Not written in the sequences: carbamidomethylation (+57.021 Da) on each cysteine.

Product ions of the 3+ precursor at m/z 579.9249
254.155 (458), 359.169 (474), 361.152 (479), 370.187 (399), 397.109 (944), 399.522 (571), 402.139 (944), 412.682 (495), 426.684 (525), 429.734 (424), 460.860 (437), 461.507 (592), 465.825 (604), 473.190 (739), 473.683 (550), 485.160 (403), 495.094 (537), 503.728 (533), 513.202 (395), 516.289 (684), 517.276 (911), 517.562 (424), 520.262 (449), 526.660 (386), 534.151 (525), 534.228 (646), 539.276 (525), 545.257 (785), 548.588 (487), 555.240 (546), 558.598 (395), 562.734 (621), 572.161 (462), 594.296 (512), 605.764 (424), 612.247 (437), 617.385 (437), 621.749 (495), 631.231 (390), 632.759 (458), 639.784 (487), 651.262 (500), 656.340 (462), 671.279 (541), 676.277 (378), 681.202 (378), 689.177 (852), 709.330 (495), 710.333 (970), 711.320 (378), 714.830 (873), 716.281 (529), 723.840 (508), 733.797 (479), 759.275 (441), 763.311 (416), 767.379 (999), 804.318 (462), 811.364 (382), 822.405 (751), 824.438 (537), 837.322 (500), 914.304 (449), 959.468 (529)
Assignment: M[+15.9949]SGQMVEHLMNSVMK (confidence 0.35); or MSGQM[+15.9949]VEHLMNSVMK (confidence 0.30)
The site of the modification is ambiguous.
Measured neutral mass: 1736.753 Da
Assignments (top candidate): y6 (709.33), y7 (822.41), y8 (959.47), y10++ (594.30), y12++ (723.84), y12-H2O++ (714.83), b4-H2O (402.14)

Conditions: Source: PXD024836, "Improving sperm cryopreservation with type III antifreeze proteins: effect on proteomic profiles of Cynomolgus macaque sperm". For digestion, trypsin was used. The measurements were made on timsTOF Pro.